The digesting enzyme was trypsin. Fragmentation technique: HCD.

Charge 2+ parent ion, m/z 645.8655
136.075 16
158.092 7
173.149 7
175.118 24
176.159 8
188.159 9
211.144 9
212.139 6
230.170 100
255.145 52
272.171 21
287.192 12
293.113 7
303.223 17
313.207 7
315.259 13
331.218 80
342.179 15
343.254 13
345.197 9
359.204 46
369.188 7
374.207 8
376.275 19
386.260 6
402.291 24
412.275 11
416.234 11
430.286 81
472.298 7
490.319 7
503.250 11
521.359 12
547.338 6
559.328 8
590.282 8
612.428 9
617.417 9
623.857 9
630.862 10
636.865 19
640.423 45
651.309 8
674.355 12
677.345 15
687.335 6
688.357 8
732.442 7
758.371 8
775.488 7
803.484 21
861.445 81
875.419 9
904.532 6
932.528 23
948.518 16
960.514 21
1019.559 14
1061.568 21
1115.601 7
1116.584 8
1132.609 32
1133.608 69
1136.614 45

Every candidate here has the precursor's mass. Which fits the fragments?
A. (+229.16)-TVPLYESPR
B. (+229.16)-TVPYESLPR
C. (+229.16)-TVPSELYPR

A, i.e. (+229.16)-TVPLYESPR. b and y ions with a match: 12 for A, 7 for B and 7 for C.

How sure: very strong
Peak assignments:
- tag ion, 230.170
- y_7, 861.445
- b_2, 430.286
- b_1, 331.218
- y_2-NH3, 255.145
- y_3, 359.204
- b_4, 640.423
- a_2, 402.291
- y_1, 175.118
- b_6, 932.528
- y_2, 272.171
- y_8, 960.514
- b_5, 803.484
- p-H2O++, 636.865
- a_1, 303.223
- imm Y, 136.075
- y_3-NH3, 342.179
- b_7, 1019.559
- b_2-H2O, 412.275
- int(PLYE), 503.250
- int(PL), 211.144
- a_4, 612.428
- int(PLYES), 590.282
- y_5, 651.309
- int(PLY), 374.207
- y_1-NH3, 158.092
- int(YE), 293.113
- a_5, 775.488
- a_6, 904.532
- int(PLYESP), 687.335